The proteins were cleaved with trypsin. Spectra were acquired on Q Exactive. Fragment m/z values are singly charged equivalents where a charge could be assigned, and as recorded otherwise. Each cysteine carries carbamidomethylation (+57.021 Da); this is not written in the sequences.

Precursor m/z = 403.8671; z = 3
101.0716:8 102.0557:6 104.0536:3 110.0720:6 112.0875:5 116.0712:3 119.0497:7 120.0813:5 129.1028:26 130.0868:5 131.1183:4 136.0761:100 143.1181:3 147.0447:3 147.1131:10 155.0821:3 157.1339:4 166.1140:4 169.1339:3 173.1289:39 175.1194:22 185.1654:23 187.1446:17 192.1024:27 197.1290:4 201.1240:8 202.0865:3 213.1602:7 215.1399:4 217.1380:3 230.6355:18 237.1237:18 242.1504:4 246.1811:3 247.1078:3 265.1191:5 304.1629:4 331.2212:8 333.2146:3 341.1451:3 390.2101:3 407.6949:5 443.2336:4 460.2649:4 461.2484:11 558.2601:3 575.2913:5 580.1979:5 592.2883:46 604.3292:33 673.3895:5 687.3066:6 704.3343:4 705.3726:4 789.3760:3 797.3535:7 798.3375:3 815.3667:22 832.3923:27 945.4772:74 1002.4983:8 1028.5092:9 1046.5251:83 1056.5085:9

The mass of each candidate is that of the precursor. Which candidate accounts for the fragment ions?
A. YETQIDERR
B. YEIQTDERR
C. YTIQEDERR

Choice C (YTIQEDERR). Per candidate, the matched b and y ions number 7 for A, 7 for B and 11 for C.

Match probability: 99%
Interpreted peaks: 136.0761 imm(Y) | 1046.5251 y(8) | 945.4772 y(7) | 832.3923 y(6) | 175.1194 y(1) | 815.3667 y(6)-NH3 | 230.6355 y(3)²⁺ | 237.1237 a(2) | 187.1446 int. TI-CO | 1028.5092 y(8)-H2O | 101.0716 imm(Q) | 331.2212 y(2) | 687.3066 y(5)-NH3 | 102.0557 imm(E) | 265.1191 b(2) | 112.0875 imm(R-NH3) | 407.6949 y(6)-H2O²⁺ | 575.2913 y(4) | 242.1504 int. IQ | 460.2649 y(3) | 215.1399 int. TI | 443.2336 y(3)-NH3 | 197.1290 int. TI-H2O | 704.3343 y(5) | 166.1140 y(2)²⁺ | 558.2601 y(4)-NH3 | 247.1078 b(2)-H2O